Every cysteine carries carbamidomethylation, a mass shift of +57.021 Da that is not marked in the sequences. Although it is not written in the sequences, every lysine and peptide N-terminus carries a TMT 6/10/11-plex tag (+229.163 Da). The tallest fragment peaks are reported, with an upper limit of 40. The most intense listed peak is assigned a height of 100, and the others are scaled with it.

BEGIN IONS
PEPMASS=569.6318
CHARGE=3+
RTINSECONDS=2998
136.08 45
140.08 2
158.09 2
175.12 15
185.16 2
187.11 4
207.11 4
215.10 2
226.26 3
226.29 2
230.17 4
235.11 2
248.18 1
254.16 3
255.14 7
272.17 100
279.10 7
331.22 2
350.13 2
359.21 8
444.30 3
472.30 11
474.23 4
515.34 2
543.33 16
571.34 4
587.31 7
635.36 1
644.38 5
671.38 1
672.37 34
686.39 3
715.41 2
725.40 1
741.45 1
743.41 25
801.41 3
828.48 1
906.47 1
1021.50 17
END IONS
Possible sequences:
1. EIAEAYDVLSDPR (prob. 0.99)
Elemental formula: C72[13C]4H120N17[15N]O26 | Calculated monoisotopic mass: 1705.8726 Da | Error: +0.6 ppm | Bonds covered: 11 of 12 | Source protein: DnaJ homolog subfamily B member 1 (DNAJB1, P25685) | Position in protein: 47-59 | Order taken from the database: S10-D11
Fragment assignments: 272.17 y2 | 136.08 imm Y | 672.37 b4 | 743.41 b5 | 1021.50 b7 | 543.33 b3 | 175.12 y1 | 472.30 b2 | 359.21 b1 | 255.14 y2-NH3 | 587.31 y5 | 279.10 int YD | 644.38 a4 | 187.11 int DV-CO | 230.17 whole tag | 474.23 y4 | 207.11 int AY-CO | 686.39 y6 | 801.41 y7 | 444.30 a2 | 254.16 y2-H2O | 715.41 a5 | 235.11 int AY | 350.13 int AYD | 515.34 a3 | 158.09 y1-NH3 | 331.22 a1 | 215.10 int DV | 906.47 b6 | 725.40 b5-H2O

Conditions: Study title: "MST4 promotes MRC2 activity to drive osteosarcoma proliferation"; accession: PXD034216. Organism: Homo sapiens. Conditions of this sample: strain: SaOS-2; material: osteosarcoma cells; tmt mix: MST4 overexpression and empty vector control, three replicates each. Cleavage enzyme: trypsin. Spectra were acquired by HCD fragmentation; the instrument was Orbitrap Fusion.